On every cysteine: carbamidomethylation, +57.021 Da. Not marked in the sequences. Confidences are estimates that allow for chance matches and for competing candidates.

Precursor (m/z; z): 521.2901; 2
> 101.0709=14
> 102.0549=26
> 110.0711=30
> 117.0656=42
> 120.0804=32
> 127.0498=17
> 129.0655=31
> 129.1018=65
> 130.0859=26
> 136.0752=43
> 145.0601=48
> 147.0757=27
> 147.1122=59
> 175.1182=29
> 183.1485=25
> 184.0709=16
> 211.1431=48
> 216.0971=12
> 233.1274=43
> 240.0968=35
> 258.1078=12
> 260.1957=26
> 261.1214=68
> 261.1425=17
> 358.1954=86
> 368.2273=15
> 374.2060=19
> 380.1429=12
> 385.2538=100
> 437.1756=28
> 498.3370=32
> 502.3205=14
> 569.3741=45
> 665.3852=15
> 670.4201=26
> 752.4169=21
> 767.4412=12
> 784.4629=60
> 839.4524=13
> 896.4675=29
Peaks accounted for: 175.1182 y1 +R; 385.2538 y3 +PL; 498.3370 y4 +I; 569.3741 y5 +A; 670.4201 y6 +T; 784.4629 y7 +N; 258.1078 b2 +EQ; 368.2273 y3-NH3; 767.4412 y7-NH3; 240.0968 b2-H2O; 102.0549 a1; 101.0709 imm. Q
Suggested sequence: EQNTAIPLR - 99%
Modified residues: none; Chemical formula: C44H76N14O15; Monoisotopic mass: 1040.5615 Da; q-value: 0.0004; Specificity: one end was not made by the enzyme; Order not fixed by the main ion series: E1-Q2, P7-L8

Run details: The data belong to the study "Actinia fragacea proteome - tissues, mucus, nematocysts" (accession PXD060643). Origin (species): Actinia fragacea. SDT lysis with sonication (tissues homogenised), FASP with trypsin digestion, C18 desalting; nano-LC-MS/MS on PepMap C18 column, Q Exactive HF, positive mode, data-dependent top-15 acquisition. Sample conditions: extract: SDT buffer protein extract, trypsin digest. Enzyme used for proteolysis: trypsin. The experiment used Q Exactive HF as its mass spectrometer.